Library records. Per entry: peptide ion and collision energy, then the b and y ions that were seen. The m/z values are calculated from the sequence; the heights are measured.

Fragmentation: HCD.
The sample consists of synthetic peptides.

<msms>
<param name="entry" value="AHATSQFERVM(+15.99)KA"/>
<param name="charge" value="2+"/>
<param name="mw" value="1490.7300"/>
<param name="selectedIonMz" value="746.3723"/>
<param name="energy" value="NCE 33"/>
<mz>209.103 280.140 381.188 620.355 642.324 701.848 710.854 749.397 896.466 1111.556 1212.604 1283.641</mz>
<y>100 40 7 6 6 13 18 6 7 14 20 37</y>
<label>"b2" "b3" "b4" "y5" "y11^2" "b12^2" "y12^2" "y6" "y7" "y9" "y10" "y11"</label>
</msms>

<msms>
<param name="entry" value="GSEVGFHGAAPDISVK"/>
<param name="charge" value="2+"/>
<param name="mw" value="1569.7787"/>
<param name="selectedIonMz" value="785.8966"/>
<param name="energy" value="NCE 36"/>
<mz>145.061 147.113 246.181 274.103 333.213 373.172 430.193 446.297 497.769 599.814 658.377 663.310 714.321 729.414 771.342 800.451 842.379 857.473 913.416 994.532 1125.496 1198.621 1238.580 1325.612</mz>
<y>12 94 39 31 64 6 7 57 38 5 68 4 37 23 20 15 51 86 100 44 68 23 5 7</y>
<label>"b2" "y1" "y2" "b3" "y3" "b4" "b5" "y4" "y10^2" "y12^2" "y6" "b14^2" "b7" "y7" "b8" "y8" "b9" "y9" "b10" "y10" "b12" "y12" "b13" "b14"</label>
</msms>

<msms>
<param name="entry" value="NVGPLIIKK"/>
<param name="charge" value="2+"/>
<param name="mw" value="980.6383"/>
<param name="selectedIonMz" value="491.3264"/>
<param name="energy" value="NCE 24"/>
<mz>147.113 214.119 271.140 275.208 356.260 384.771 388.292 434.305 481.277 501.376 594.361 614.460 707.445 711.513 768.534 835.540 867.603</mz>
<y>3 34 4 4 1 9 3 10 1 1 1 1 2 15 100 1 1</y>
<label>"y1" "b2" "b3" "y2" "y6^2" "y7^2" "y3" "y8^2" "b5" "y4" "b6" "y5" "b7" "y6" "y7" "b8" "y8"</label>
</msms>

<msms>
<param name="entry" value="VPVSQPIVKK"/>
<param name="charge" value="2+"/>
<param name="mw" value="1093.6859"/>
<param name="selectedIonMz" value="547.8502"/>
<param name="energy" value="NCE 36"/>
<mz>147.113 197.128 275.208 296.197 374.276 383.229 400.255 449.790 498.316 511.287 584.413 712.472 721.424 799.504 898.572 995.625</mz>
<y>19 67 27 7 15 2 4 4 77 6 57 3 12 100 55 21</y>
<label>"y1" "b2" "y2" "b3" "y3" "b4" "y7^2" "y8^2" "y9^2" "b5" "y5" "y6" "b7" "y7" "y8" "y9"</label>
</msms>

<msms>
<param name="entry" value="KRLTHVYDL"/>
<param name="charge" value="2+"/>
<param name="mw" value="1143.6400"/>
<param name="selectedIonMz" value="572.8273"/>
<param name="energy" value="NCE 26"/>
<mz>132.102 247.129 285.203 318.701 368.235 410.192 449.767 499.335 507.280 508.780 509.261 636.394 646.320 735.462 860.451 898.526</mz>
<y>1 9 3 4 33 15 53 4 100 1 4 14 2 40 2 4</y>
<label>"y1" "y2" "b2" "b5^2" "b6^2" "y3" "b7^2" "b4" "b8^2" "y8^2" "y4" "b5" "y5" "b6" "y7" "b7"</label>
</msms>

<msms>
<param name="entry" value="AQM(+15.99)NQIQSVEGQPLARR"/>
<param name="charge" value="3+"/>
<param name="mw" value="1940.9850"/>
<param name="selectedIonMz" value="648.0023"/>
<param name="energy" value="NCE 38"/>
<mz>175.119 200.103 306.701 347.138 399.241 461.181 463.762 513.296 556.812 620.841 677.383 741.413 797.474 798.434 871.952 926.517 1112.617</mz>
<y>57 52 13 8 36 9 12 12 48 83 100 37 21 78 17 9 4</y>
<label>"y1" "b2" "y5^2" "b3" "y7^2" "b4" "y8^2" "y9^2" "y10^2" "y11^2" "y12^2" "y13^2" "y7" "y14^2" "y15^2" "y8" "y10"</label>
</msms>

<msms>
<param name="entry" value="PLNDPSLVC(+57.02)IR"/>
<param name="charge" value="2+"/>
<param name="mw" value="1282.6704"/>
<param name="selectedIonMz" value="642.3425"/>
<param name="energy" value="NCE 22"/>
<mz>175.119 211.144 288.203 325.187 422.739 440.214 448.234 537.267 537.274 547.302 593.816 624.299 660.386 737.383 747.418 836.451 844.471 959.498 1073.541 1186.625</mz>
<y>8 43 2 25 6 100 15 6 6 12 9 10 4 4 6 7 93 14 35 7</y>
<label>"y1" "b2" "y2" "b3" "y7^2" "b4" "y3" "b5" "y9^2" "y4" "y10^2" "b6" "y5" "b7" "y6" "b8" "y7" "y8" "y9" "y10"</label>
</msms>

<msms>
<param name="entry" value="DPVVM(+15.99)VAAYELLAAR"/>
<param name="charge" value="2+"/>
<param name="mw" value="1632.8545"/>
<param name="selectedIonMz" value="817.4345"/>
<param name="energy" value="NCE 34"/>
<mz>175.119 213.087 246.156 312.155 317.193 411.224 430.277 489.274 543.361 558.259 612.326 657.328 661.860 672.404 728.365 759.921 799.402 835.467 906.504 962.465 977.541 1076.610 1091.508 1223.645 1322.714 1421.782</mz>
<y>25 40 6 100 10 31 7 2 14 28 1 9 1 12 4 2 2 24 40 1 75 47 1 23 11 2</y>
<label>"y1" "b2" "y2" "b3" "y3" "b4" "y4" "y9^2" "y5" "b5" "y11^2" "b6" "y12^2" "y6" "b7" "y14^2" "b8" "y7" "y8" "b9" "y9" "y10" "b10" "y11" "y12" "y13"</label>
</msms>

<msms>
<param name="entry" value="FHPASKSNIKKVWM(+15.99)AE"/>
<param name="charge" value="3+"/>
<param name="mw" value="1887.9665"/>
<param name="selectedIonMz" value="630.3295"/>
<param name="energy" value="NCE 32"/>
<mz>148.060 285.135 366.133 552.212 718.882 754.401 762.428 779.376 802.927 907.471 1221.630</mz>
<y>2 100 5 2 4 4 5 4 100 4 5</y>
<label>"y1" "b2" "y3" "y4" "y12^2" "y13^2" "b13^2" "y6" "y14^2" "y7" "y10"</label>
</msms>

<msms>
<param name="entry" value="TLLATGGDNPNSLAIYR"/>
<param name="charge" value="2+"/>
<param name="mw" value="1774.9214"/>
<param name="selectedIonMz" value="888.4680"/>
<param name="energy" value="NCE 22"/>
<mz>175.119 215.139 328.223 338.182 399.260 451.266 500.308 522.303 557.329 614.351 635.388 638.818 689.341 722.420 724.860 729.378 781.402 836.462 837.944 843.421 933.515 940.473 1047.558 1054.516 1141.548 1162.585 1219.607 1254.632 1276.628 1325.670 1377.676 1438.754 1448.713 1561.797 1601.817</mz>
<y>16 40 50 56 42 37 27 48 11 6 11 4 32 10 55 17 100 5 3 33 87 1 32 4 5 16 39 12 96 13 76 15 36 7 4</y>
<label>"y1" "b2" "b3" "y2" "b4" "y3" "b5" "y4" "b6" "b7" "y5" "y12^2" "y13^2" "y6" "y14^2" "b8" "y15^2" "y7" "y16^2" "b9" "y8" "b10" "y9" "b11" "b12" "y10" "y11" "b13" "y12" "b14" "y13" "b15" "y14" "y15" "b16"</label>
</msms>

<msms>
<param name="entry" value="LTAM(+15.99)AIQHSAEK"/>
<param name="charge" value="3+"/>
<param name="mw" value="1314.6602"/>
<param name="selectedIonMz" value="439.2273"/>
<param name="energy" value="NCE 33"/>
<mz>147.113 215.139 276.155 347.193 406.717 434.225 442.235 504.249 515.753 551.271 571.283 601.795 699.342 812.426 883.463</mz>
<y>100 41 17 13 15 51 23 20 73 45 70 36 84 69 96</y>
<label>"y1" "b2" "y2" "y3" "y7^2" "y4" "y8^2" "b5" "y9^2" "y10^2" "y5" "y11^2" "y6" "y7" "y8"</label>
</msms>

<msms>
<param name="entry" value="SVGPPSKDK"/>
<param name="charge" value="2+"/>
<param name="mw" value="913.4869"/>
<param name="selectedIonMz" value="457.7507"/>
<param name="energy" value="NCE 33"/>
<mz>147.113 187.108 244.129 262.140 287.663 327.184 336.190 364.701 390.235 414.235 477.267 525.267 574.320 653.362 671.372 728.394 768.389 827.462</mz>
<y>11 28 9 4 2 4 24 32 5 4 7 3 77 3 30 100 2 1</y>
<label>"y1" "b2" "b3" "y2" "y5^2" "b7^2" "y6^2" "y7^2" "y3" "y8^2" "y4" "b6" "y5" "b7" "y6" "y7" "b8" "y8"</label>
</msms>

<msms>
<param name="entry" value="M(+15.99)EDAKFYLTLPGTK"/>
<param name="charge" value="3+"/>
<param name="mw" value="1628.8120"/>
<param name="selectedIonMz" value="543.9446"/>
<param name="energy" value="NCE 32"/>
<mz>147.113 201.621 248.160 258.163 277.085 305.182 365.229 369.660 392.112 402.235 451.192 463.149 507.734 515.319 558.258 584.342 591.244 616.366 619.861 677.374 729.451 738.313 741.896 892.514 901.376 1014.460 1039.582 1115.508</mz>
<y>5 5 6 1 6 7 1 1 6 100 2 5 1 17 1 3 3 47 3 6 26 6 3 14 8 2 8 1</y>
<label>"y1" "y4^2" "y2" "y5^2" "b2" "y3" "y7^2" "b6^2" "b3" "y4" "b7^2" "b4" "b8^2" "y5" "b9^2" "y10^2" "b5" "y6" "y11^2" "y12^2" "y7" "b6" "y13^2" "y8" "b7" "b8" "y9" "b9"</label>
</msms>